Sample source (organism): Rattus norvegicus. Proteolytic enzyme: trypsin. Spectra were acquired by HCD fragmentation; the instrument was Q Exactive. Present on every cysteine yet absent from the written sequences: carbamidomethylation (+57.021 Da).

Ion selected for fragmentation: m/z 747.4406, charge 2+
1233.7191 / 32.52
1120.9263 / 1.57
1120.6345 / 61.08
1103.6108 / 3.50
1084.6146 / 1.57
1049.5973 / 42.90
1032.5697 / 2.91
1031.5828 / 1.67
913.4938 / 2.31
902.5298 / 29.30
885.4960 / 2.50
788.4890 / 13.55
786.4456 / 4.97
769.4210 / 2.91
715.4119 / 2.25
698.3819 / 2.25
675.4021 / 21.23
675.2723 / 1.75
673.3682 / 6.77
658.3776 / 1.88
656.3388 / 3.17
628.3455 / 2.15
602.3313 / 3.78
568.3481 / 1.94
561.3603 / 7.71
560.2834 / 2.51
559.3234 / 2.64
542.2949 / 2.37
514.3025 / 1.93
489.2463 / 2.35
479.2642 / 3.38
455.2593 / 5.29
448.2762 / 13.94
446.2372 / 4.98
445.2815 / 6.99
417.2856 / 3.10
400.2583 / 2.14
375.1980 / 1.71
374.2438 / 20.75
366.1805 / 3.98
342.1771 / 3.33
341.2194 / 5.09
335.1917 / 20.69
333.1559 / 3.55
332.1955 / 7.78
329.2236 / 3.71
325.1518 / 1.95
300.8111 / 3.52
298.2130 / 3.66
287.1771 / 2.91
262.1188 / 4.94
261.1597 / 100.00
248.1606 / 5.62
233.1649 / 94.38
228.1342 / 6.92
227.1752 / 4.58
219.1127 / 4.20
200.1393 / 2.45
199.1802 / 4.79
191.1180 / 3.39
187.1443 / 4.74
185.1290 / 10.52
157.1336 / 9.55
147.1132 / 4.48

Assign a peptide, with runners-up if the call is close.
FLIAFNINLLSTK (0.99)

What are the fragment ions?
y(1) (147.1132), y(2) (248.1606), y(3) (335.1917), y(4) (448.2762), y(5) (561.3603), y(6) (675.4021), y(7) (788.4890), y(8) (902.5298), y(9) (1049.5973), y(10) (1120.6345), y(11) (1233.7191), b(2) (261.1597), b(3) (374.2438), b(4) (445.2815), y(6)-NH3 (658.3776), y(8)-NH3 (885.4960), y(9)-H2O (1031.5828), y(9)-NH3 (1032.5697), y(10)-NH3 (1103.6108), a(2) (233.1649), a(4) (417.2856), internal-IA-CO (157.1336), internal-IA (185.1290), internal-AF-CO (191.1180), internal-LI-CO (199.1802), internal-NI-CO (200.1393), internal-AF (219.1127), internal-LI (227.1752), internal-NI (228.1342), internal-FN (262.1188), internal-LIA (298.2130), internal-IAF (332.1955), internal-AFN (333.1559), internal-INL (341.2194), internal-NIN (342.1771), internal-IAFN (446.2372), internal-NINL (455.2593), internal-FNIN (489.2463)

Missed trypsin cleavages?
The peptide contains none.